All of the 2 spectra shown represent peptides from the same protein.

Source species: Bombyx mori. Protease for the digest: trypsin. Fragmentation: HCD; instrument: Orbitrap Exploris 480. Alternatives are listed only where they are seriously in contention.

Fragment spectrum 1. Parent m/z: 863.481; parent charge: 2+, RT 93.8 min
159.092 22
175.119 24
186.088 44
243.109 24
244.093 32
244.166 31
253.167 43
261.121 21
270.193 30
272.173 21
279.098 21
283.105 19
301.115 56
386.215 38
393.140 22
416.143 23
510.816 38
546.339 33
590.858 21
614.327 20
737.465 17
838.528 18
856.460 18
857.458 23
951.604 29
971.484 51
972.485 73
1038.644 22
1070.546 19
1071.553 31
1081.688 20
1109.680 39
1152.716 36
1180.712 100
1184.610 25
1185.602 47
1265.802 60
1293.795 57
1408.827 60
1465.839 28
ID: LRPGVTLTLSAAIDGQN - 99%
Matched peaks: 261.121: y(2), 270.193: b(2), 737.465: b(7), 838.528: b(8), 951.604: b(9), 1038.644: b(10), 1109.680: b(11), 1180.712: b(12), 590.858: b(12)++, 1293.795: b(13), 1408.827: b(14), 1465.839: b(15), 243.109: y(2)-H2O, 244.093: y(2)-NH3, 301.115: y(3)-NH3, 416.143: y(4)-NH3, 971.484: y(10)-H2O, 1185.602: y(12)-H2O, 253.167: b(2)-NH3, 510.816: b(10)-H2O++, 546.339: b(11)-H2O++, 1152.716: a(12), 1265.802: a(13), 186.088: int(GQ)

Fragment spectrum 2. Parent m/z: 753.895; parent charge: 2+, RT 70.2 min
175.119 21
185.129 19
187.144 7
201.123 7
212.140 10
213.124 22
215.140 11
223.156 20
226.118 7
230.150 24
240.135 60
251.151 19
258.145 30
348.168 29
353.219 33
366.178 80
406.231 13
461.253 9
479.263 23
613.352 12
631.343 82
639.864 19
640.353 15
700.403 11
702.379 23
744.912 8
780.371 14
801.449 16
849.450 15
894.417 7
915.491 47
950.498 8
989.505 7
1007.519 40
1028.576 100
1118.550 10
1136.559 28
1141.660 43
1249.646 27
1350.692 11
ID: [Carbamidomethyl]-VTLEGTFAPQTGTK - 85% / something unlisted - 15%
Matched peaks: 406.231: y(4), 631.343: y(6), 702.379: y(7), 849.450: y(8), 950.498: y(9), 1007.519: y(10), 1136.559: y(11), 1249.646: y(12), 1350.692: y(13), 258.145: b(2), 989.505: y(10)-H2O, 1118.550: y(11)-H2O, 240.135: b(2)-H2O, 353.219: b(3)-H2O, 230.150: a(2), 187.144: int(TL-CO), 215.140: int(TL), 226.118: int(PQ)

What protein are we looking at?
Voltage-dependent anion-selective channel protein 3 (101739703, A0A8R2APP9).

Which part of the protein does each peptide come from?
VTLEGTFAPQTGTK (180-193), LRPGVTLTLSAAIDGQN (334-350).

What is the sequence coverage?
31/366 residues (8%).